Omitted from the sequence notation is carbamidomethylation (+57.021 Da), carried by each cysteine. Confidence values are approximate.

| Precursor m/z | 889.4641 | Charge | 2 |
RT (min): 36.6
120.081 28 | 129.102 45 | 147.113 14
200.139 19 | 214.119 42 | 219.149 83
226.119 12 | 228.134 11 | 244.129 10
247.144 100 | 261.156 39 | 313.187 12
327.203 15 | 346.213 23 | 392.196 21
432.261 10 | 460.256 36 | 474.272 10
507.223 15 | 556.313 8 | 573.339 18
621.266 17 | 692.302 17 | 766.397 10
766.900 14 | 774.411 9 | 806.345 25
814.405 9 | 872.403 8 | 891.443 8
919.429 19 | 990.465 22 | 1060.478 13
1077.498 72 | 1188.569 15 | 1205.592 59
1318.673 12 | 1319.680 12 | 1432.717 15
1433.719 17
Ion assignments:
m/z 147.113: y_1 +K
m/z 261.156: y_2 +N
m/z 392.196: y_3 +M
m/z 507.223: y_4 +D
m/z 621.266: y_5 +N
m/z 692.302: y_6 +A
m/z 806.345: y_7 +N
m/z 919.429: y_8 +L
m/z 990.465: y_9 +A
m/z 1077.498: y_10 +S
m/z 1205.592: y_11 +K
m/z 1318.673: y_12 +I
m/z 1432.717: y_13 +N
m/z 766.397: y_14^2 +V
m/z 247.144: b_2 +FV
m/z 346.213: b_3 +V
m/z 460.256: b_4 +N
m/z 573.339: b_5 +I
m/z 129.102: y_1-18
m/z 244.129: y_2-17
m/z 1060.478: y_10-17
m/z 1188.569: y_11-17
m/z 556.313: b_5-17
m/z 219.149: a_2
m/z 432.261: a_4
m/z 200.139: internal-NI-28
m/z 214.119: internal-VN
m/z 228.134: internal-NI
m/z 313.187: internal-VVN
m/z 327.203: internal-VNI
m/z 120.081: immonium F
m/z 766.900: y_14^2 M+1
m/z 1319.680: y_12 M+1
m/z 1433.719: y_13 M+1
Top hit: FVVNIKSALNANDMNK [secure]
Modified residues: none
Formula: C77H128N22O24S
Theoretical neutral mass: 1776.9193 Da
Precursor error: -3.2 ppm
Cleavages seen: 14 of 15
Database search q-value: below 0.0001

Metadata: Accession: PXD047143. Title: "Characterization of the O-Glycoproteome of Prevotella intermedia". Sample source (organism): Prevotella intermedia ATCC 25611 = DSM 20706. The sample: strain: ATCC 25611. Enzyme used for proteolysis: trypsin. Run on Orbitrap Fusion Lumos.